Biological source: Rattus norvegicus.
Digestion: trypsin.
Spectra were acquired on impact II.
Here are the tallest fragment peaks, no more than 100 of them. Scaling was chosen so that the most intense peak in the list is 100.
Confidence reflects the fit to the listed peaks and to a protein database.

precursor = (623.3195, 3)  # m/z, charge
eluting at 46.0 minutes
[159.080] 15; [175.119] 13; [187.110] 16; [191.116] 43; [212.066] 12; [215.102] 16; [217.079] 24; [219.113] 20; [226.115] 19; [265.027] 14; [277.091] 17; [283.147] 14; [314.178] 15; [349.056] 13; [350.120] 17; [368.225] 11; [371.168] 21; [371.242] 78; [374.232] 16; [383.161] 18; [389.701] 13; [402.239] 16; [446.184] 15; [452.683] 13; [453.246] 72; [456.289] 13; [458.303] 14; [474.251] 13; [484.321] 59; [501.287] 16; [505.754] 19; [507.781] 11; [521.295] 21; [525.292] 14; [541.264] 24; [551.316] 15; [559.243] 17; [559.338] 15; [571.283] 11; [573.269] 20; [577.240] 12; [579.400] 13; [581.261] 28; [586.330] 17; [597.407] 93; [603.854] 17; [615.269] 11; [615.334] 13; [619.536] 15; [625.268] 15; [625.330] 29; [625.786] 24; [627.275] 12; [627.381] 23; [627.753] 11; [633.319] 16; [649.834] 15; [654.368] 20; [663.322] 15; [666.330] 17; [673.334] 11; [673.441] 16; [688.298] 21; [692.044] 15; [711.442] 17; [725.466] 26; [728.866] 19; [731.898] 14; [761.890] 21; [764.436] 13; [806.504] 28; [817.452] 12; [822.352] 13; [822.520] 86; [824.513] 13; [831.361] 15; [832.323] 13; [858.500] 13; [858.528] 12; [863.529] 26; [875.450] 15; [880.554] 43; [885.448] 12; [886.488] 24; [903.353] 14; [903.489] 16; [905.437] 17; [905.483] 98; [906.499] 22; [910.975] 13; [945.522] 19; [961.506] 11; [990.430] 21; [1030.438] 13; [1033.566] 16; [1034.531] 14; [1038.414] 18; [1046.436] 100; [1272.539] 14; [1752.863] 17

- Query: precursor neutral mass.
  M = (m/z − 1.00728) × 3 = 1866.937 Da.

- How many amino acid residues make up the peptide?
  17 amino acid residues.

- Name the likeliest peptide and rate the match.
  VDDERSEASGPQLLPVR (confidence 99%)

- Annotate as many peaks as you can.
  {"1046.436": "b10", "597.407": "y5", "822.520": "y7", "371.242": "y3", "484.321": "y4", "725.466": "y6", "215.102": "b2", "187.110": "a2", "175.119": "y1", "627.275": "b12-H2O++", "615.269": "b5"}

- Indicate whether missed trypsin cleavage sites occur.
  Cleavage did not occur after R5; the total is 1.

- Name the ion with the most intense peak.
  The peak at m/z 1046.436 belongs to b10, i.e. the first 10 residues (VDDERSEASG), charge 1+.

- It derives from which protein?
  NAD kinase 2, mitochondrial (Nadk2, Q1HCL7), residues 240 to 256.